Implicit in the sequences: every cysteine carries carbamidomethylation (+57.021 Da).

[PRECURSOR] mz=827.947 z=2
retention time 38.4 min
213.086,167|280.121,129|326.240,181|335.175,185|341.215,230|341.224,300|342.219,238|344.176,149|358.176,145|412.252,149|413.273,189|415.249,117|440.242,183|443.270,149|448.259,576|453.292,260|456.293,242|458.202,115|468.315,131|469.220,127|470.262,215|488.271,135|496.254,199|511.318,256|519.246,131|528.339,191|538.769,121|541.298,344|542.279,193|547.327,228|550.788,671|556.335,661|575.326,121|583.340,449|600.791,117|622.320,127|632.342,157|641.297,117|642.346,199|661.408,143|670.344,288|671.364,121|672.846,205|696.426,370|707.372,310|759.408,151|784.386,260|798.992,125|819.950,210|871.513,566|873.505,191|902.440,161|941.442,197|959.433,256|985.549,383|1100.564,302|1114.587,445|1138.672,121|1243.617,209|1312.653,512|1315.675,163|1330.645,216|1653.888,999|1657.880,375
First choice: AAVVAEENPNLVLMGK [0.99]
Modified residues: none
Chemical formula: C72H123N19O23S
Bond coverage: 9 of 15
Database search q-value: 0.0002
Peptide ends: one end was not made by the enzyme
Explained peaks: y4 = 448.259, y8 = 871.513, y10 = 1114.587, y9 = 985.549, b6 = 541.298, y13++ = 707.372, b7 = 670.344, b8 = 784.386, b4 = 341.215, y5 = 547.327, y11 = 1243.617, a7 = 642.346, y3 = 335.175, b5 = 412.252, y11++ = 622.320

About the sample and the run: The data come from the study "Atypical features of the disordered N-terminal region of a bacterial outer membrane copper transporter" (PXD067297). organism=Caulobacter vibrioides NA1000. Recorded for this sample: strain: NA1000; medium: PYE. Protease used: trypsin. For these measurements the instrument was timsTOF Pro.